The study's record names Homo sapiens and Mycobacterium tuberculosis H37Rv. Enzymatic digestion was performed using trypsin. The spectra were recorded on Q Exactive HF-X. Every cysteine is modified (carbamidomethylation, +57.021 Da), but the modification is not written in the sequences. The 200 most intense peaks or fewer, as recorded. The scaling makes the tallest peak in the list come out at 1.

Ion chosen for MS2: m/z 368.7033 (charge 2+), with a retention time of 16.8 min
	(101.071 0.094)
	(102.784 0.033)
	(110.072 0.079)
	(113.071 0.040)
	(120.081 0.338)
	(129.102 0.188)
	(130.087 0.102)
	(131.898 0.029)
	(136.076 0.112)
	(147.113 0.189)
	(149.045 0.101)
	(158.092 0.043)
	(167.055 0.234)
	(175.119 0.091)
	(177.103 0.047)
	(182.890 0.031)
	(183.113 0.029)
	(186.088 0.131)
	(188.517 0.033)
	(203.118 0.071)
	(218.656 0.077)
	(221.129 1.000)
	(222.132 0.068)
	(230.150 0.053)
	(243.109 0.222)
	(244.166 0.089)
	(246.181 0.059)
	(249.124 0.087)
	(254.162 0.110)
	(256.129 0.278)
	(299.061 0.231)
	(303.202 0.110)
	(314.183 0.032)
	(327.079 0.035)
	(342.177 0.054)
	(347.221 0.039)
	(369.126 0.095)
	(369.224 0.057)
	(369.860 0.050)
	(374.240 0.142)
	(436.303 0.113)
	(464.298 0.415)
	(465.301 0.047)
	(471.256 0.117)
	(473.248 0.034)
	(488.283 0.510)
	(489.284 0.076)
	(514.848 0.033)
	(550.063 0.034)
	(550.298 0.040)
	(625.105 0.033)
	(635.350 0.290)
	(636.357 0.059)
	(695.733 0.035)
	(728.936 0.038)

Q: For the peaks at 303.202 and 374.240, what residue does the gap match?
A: A residue mass of 71.037, that of alanine (A), matches the observed gap of 71.038.

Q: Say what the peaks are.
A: [(120.081, "immonium F"), (129.102, "y1-H2O"), (130.087, "y1-NH3"), (147.113, "y1"), (158.092, "NA-CO internal"), (186.088, "NA internal"), (221.129, "a2"), (222.132, "a2 iso1"), (243.109, "NAG internal"), (246.181, "y2"), (249.124, "b2"), (303.202, "y3"), (342.177, "NAGV internal"), (374.240, "y4"), (471.256, "y5-NH3"), (488.283, "y5"), (489.284, "y5 iso1"), (635.350, "y6"), (636.357, "y6 iso1")]

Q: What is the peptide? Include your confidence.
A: TFNAGVK
Probability: 99%

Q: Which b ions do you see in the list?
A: b2.

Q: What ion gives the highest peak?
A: The peak at m/z 221.129 is assigned to a2, which represents the first 2 residues (TF), charge 1+, minus CO.